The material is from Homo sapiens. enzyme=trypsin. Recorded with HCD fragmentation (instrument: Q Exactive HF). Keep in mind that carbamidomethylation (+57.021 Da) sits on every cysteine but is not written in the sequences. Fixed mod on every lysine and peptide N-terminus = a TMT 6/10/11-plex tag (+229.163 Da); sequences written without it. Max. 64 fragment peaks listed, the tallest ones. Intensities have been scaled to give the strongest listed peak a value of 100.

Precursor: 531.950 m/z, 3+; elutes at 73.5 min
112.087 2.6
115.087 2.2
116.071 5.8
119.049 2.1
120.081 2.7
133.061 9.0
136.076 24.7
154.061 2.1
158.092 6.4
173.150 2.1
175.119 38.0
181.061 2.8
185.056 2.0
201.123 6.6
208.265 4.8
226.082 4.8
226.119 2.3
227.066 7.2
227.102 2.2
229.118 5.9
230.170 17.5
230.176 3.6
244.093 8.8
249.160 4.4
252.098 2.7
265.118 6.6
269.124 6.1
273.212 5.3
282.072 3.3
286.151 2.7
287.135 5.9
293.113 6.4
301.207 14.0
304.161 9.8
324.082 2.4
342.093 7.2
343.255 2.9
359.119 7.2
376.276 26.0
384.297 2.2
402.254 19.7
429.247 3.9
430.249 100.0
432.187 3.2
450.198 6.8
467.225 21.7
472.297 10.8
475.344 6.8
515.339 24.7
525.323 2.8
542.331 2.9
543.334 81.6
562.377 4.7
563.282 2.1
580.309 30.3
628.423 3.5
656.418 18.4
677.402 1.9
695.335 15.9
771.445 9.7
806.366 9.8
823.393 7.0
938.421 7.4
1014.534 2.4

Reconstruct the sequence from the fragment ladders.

The precursor, m/z 531.950 with charge state 3+, has neutral mass 1592.828 Da.

In the y series, reading runs from the C-terminus and begins at water plus a proton (19.018):
y1 175.119: +156.101 = R
y2 304.161: +129.042 = E
y3 467.225: +163.064 = Y
y4 580.309: +113.084 = L/I
y5 695.335: +115.026 = D
y6 823.393: +128.058 = Q
y7 938.421: +115.028 = D
What is left from the last y ion to MH+: 655.41 = a gap, not read here

b ions: N-terminus first, starting mass one proton (1.007):
b1 301.207: +300.200 = A with the terminal +229.16
b2 430.249: +129.042 = E
b3 543.334: +113.085 = L/I
b4 656.418: +113.084 = L/I
b5 771.445: +115.027 = D
b7 1014.534: +243.089 = possibly D + Q, or E + N, or G + W

Match: AEIIDQDLYER, calculated mass 1592.825 Da. The ladders do not distinguish L from I.

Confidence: very strong
Peak labels:
175.12 → y1
304.16 → y2
467.23 → y3
580.31 → y4
695.34 → y5
823.39 → y6
938.42 → y7
301.21 → b1
430.25 → b2
543.33 → b3
656.42 → b4
771.45 → b5
1014.53 → b7
158.09 → y1-NH3
286.15 → y2-H2O
287.14 → y2-NH3
450.20 → y3-NH3
563.28 → y4-NH3
806.37 → y6-NH3
525.32 → b3-H2O
273.21 → a1
402.25 → a2
515.34 → a3
628.42 → a4
201.12 → internal-ID-CO
229.12 → internal-ID
244.09 → internal-DQ
265.12 → internal-YE-CO
293.11 → internal-YE
359.12 → internal-DQD
112.09 → imm. R-NH3
136.08 → imm. Y
230.17 → tag ion